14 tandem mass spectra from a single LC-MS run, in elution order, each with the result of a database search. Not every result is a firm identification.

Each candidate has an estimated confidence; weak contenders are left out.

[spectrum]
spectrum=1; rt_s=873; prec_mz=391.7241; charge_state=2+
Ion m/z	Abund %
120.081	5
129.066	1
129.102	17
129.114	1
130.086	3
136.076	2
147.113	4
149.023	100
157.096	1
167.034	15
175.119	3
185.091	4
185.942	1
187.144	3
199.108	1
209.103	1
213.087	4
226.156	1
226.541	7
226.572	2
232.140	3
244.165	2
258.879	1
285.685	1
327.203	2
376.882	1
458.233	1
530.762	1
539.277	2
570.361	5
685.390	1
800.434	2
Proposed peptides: unknown

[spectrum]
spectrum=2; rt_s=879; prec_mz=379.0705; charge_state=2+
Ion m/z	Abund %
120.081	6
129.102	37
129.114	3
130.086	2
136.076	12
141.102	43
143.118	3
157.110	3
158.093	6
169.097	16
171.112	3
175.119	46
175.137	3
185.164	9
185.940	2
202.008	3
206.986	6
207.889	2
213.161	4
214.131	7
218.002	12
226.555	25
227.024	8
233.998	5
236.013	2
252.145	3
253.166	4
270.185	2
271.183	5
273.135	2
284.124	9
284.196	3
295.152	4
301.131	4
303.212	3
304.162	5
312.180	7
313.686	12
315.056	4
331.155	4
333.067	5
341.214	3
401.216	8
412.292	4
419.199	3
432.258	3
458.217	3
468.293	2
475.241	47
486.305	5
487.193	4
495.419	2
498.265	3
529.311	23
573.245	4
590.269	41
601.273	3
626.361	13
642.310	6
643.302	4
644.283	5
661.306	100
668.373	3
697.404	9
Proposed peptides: no reliable match

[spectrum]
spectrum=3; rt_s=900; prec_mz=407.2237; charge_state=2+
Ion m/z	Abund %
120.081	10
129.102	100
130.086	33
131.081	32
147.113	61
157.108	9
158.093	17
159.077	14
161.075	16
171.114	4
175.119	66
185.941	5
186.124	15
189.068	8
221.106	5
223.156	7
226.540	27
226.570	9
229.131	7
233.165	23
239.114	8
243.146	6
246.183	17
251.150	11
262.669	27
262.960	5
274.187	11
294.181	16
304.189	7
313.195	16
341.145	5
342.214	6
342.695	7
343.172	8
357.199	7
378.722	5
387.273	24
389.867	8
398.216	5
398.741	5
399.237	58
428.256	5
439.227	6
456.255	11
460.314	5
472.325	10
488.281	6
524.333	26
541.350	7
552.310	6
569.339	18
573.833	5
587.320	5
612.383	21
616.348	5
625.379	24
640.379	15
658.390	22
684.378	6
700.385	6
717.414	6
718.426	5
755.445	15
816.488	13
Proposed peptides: no confident match

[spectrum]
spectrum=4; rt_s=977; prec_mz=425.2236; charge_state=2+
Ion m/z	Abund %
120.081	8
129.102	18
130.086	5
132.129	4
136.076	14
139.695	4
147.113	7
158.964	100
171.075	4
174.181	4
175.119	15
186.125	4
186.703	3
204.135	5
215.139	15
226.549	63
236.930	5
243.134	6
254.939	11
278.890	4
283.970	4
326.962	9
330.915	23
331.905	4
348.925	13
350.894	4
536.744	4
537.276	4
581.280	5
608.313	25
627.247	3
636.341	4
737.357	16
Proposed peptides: no peptide assigned

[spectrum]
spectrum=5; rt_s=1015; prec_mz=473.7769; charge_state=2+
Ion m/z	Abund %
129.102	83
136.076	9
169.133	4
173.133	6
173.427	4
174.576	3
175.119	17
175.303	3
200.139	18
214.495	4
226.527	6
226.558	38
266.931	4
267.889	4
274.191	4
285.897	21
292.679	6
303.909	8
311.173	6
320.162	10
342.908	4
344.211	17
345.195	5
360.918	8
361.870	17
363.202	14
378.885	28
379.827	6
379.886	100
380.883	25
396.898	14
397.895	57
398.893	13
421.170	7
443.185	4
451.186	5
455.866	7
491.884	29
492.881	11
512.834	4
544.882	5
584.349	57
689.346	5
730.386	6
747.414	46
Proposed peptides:
* AKYPNVVR	moderate, 65%
Assignments: 175.119 -> y1; 584.349 -> y5; 292.679 -> y5 2+; 747.414 -> y6; 200.139 -> b2; 363.202 -> b3; 730.386 -> y6-NH3; 345.195 -> b3-H2O; 311.173 -> internal PNV; 136.076 -> imm(Y)

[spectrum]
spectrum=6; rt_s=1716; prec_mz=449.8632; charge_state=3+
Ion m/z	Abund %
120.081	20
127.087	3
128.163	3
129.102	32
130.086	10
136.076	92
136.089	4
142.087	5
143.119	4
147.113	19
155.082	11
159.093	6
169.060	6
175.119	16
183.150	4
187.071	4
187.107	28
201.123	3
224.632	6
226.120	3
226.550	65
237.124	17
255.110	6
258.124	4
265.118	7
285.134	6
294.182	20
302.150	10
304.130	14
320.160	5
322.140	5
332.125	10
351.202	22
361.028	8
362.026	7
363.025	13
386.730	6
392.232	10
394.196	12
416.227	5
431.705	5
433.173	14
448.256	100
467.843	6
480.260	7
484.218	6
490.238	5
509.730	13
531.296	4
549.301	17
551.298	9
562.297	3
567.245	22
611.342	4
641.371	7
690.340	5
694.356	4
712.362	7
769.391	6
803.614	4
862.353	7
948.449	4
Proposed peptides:
* DVDRPDC[+57.0215]WER	strong, 90%
Modified residues: carbamidomethylation on C7; Error: +0.3 ppm; Intensity explained: 12%; Protein match: Coatomer subunit alpha (FOMPIDRAFT_102011, S8DVA8)
Assignments: 175.119 -> y1; 490.238 -> y3; 862.353 -> y6; 509.730 -> y7 2+; 567.245 -> y8 2+; 187.107 -> a2; 159.093 -> imm(W)

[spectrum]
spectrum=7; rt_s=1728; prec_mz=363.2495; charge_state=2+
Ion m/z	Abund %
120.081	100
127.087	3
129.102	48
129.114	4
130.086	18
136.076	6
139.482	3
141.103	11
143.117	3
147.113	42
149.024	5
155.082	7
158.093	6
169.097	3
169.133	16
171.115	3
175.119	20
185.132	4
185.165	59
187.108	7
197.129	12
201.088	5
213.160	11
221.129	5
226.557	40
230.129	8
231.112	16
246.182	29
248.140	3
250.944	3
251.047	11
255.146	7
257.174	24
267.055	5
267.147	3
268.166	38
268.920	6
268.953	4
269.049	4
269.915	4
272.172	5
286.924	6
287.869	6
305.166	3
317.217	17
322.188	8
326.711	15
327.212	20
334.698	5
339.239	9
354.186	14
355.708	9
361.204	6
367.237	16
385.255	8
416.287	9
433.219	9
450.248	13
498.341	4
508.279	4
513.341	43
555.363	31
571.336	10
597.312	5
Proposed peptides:
* VLPVAVK	moderate, 80%
Assignments: 147.113 -> y1; 246.182 -> y2; 317.217 -> y3; 416.287 -> y4; 513.341 -> y5; 257.174 -> y5 2+; 213.160 -> b2; 129.102 -> y1-H2O; 130.086 -> y1-NH3; 185.165 -> a2; 268.166 -> internal PVA; 367.237 -> internal PVAV

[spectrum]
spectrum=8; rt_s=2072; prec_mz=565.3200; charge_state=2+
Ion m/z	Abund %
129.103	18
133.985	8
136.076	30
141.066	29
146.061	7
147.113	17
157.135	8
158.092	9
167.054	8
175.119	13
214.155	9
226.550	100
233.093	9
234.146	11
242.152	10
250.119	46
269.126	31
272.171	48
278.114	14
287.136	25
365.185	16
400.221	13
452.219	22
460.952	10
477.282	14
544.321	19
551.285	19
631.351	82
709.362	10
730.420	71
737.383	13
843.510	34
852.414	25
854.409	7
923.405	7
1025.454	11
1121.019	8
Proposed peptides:
* NTAIEKALNR	weak, 55%
Assignments: 175.119 -> y1; 730.420 -> y6; 843.510 -> y7; 287.136 -> b3; 400.221 -> b4; 158.092 -> y1-NH3; 269.126 -> b3-H2O
Probably mixed in: NYDSVVSMSK (2+), giving 147.113 -> y1; 234.146 -> y2; 278.114 -> b2; 365.185 -> y3; 452.219 -> y4; 551.285 -> y5; 852.414 -> y8

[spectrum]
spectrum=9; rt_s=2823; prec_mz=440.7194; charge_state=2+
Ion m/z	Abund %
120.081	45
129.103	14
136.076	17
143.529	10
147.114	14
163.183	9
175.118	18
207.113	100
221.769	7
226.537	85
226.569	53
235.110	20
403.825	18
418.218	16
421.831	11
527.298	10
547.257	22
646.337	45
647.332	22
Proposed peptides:
* SFVEGWR	moderate, 75%
Assignments: 175.118 -> y1; 418.218 -> y3; 547.257 -> y4; 646.337 -> y5; 235.110 -> b2; 207.113 -> a2; 120.081 -> imm(F)

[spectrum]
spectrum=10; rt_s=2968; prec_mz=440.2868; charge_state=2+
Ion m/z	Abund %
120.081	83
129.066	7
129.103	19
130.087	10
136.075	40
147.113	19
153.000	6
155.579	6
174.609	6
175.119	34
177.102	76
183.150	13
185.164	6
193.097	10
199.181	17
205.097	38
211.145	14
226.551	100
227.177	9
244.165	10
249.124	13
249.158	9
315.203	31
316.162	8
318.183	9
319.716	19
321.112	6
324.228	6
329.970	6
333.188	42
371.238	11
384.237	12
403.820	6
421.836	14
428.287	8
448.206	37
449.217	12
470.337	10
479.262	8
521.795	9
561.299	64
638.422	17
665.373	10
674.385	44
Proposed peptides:
* GALPILPAK	moderate, 80%
Assignments: 147.113 -> y1; 315.203 -> y3; 428.287 -> y4; 638.422 -> y6; 319.716 -> y6 2+; 129.066 -> b2; 129.103 -> y1-H2O; 130.087 -> y1-NH3
Probably mixed in: GFLLDSAR (2+), giving 175.119 -> y1; 205.097 -> b2; 318.183 -> b3; 333.188 -> y3; 561.299 -> y5; 674.385 -> y6

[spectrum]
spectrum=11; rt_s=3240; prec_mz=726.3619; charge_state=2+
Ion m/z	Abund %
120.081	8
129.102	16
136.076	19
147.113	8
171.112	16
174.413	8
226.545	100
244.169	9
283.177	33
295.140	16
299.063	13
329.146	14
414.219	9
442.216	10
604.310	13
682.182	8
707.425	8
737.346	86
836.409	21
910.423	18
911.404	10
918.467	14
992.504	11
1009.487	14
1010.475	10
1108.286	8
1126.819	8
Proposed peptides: not identified

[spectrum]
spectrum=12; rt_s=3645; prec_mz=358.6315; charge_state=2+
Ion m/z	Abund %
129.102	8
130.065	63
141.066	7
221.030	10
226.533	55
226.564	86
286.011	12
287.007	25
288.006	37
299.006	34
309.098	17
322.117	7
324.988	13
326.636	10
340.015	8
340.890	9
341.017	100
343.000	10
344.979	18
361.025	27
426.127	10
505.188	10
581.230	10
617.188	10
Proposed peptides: no peptide assigned

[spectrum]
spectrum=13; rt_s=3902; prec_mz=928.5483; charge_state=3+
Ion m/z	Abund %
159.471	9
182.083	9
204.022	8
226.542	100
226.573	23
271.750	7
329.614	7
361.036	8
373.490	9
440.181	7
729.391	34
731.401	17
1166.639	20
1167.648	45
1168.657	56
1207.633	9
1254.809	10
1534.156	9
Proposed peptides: unassigned

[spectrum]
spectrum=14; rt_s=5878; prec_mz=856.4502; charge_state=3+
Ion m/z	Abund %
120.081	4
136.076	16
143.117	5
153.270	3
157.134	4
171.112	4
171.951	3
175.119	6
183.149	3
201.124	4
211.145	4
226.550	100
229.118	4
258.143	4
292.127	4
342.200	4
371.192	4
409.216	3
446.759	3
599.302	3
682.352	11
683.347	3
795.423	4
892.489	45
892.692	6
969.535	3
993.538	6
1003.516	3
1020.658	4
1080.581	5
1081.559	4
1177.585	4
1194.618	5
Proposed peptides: no peptide assigned

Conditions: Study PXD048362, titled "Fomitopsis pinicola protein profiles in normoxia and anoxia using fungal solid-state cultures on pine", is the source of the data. Taxonomy: Fomitopsis pinicola. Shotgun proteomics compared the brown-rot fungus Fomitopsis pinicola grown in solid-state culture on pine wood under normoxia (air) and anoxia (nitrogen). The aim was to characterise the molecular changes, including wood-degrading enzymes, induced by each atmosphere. Protease used: trypsin. What were the spectra measured on? Orbitrap Exploris 480.